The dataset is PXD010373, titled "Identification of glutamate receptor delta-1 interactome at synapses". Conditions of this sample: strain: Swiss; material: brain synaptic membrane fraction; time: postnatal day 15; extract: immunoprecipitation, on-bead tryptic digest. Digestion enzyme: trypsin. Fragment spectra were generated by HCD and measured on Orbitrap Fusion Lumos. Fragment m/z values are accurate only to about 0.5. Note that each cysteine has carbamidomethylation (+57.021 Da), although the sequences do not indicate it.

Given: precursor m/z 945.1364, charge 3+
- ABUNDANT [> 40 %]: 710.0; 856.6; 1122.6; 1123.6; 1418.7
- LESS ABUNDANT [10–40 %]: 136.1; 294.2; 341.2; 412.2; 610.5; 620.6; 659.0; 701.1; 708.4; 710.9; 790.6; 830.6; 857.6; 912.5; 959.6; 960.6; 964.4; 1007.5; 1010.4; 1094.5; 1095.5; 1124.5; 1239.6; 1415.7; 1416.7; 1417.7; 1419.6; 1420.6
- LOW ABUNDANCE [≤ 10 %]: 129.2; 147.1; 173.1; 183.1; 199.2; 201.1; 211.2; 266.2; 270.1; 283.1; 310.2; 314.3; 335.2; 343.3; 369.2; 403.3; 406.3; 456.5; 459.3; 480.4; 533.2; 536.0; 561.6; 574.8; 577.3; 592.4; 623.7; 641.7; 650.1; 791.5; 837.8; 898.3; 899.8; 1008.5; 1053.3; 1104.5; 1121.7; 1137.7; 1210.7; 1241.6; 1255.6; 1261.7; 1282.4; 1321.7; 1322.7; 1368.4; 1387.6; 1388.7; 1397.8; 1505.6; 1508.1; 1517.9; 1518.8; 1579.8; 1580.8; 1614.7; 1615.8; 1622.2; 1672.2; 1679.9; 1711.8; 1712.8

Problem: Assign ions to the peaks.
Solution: y1 +K 147.1; y3 +GM 335.2; y4 +A 406.3; y5 +W 592.4; y9 1007.5; y12 +GQE 1321.7; y13 +P 1418.7; y13++ 710.0; y14 +V 1517.9; y15 +P 1614.7; y16 +P 1711.8; y16++ 856.6; b2 +EA 201.1; b4 +AP 369.2; b9 959.6; b9++ 480.4; b10 +Y 1122.6; b11++ +P 610.5; b12++ +P 659.0; b13 +V 1415.7; b13++ 708.4; b21++ 1121.7; y1-H2O 129.2; y13-H2O++ 701.1; b2-H2O 183.1; b10-H2O 1104.5; b13-H2O 1397.8; a2 173.1; a4 341.2; a10 1094.5; imm Y 136.1; y9 13C 1008.5; b10 13C 1123.6; y12 13C 1322.7; b13 13C 1416.7; y13 13C 1419.6; y14 13C 1518.8; y15 13C 1615.8; y16 13C 1712.8

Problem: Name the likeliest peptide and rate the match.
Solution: EAAPSRFSLYPPVPGQESSLQWAGMK
Estimated confidence: 0.99

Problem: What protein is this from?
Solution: Small ribosomal subunit protein uS11m (Mrps11, Q9DCA2), residues 51 to 76.

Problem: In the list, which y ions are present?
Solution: y1, y3, y4, y5, y9, y12, y13, y14, y15 and y16.

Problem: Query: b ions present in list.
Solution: b2, b4, b9, b10, b11, b12, b13 and b21.